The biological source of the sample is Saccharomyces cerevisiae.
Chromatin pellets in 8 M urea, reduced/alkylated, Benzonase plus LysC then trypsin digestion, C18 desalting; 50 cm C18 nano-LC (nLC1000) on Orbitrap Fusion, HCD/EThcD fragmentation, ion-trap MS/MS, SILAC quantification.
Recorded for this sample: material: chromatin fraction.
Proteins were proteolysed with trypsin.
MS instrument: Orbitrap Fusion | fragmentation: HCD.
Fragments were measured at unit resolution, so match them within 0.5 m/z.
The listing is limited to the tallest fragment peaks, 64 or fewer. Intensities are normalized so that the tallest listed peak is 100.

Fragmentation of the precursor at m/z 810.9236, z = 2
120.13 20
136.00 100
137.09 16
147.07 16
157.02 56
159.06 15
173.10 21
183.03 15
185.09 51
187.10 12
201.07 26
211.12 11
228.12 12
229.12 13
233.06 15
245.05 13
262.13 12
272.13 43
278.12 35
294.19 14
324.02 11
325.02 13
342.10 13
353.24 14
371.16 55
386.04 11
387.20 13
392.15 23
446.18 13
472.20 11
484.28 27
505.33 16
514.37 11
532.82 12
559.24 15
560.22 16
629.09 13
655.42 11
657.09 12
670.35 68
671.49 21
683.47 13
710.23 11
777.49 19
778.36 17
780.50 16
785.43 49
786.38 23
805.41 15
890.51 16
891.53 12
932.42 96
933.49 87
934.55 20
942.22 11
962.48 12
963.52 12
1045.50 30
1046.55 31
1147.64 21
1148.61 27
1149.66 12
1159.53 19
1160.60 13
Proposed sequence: AIYNNLFDWIVSR[+10.0083] (99%)
PTMs: a heavy SILAC label on R13; Molecular formula: C70[13C]6H111N15[15N]4O20; Monoisotopic mass: 1619.8335 Da; Mass error: -0.6 ppm; Share of listed intensity explained: 47%; Bond coverage: 8 of 12; From protein: Myosin-5 (MYO5, Q04439); Position in protein: 378-390; Observed mass: 1619.833 Da; Residues the ladder does not order: A1-N4, S12-R13
Assigned peaks:
| m/z | ion |
|---|---|
| 120.13 | F immonium |
| 136.00 | Y immonium |
| 157.02 | a2 |
| 159.06 | W immonium |
| 185.09 | y1 or b2 |
| 272.13 | y2 |
| 371.16 | y3 |
| 484.28 | y4 |
| 559.24 | b5-17 |
| 670.35 | y5 |
| 671.49 | y5 M+1 |
| 785.43 | y6 |
| 786.38 | y6 M+1 |
| 932.42 | y7 |
| 1045.50 | y8 |
| 1159.53 | y9 |
| 1160.60 | y9 M+1 |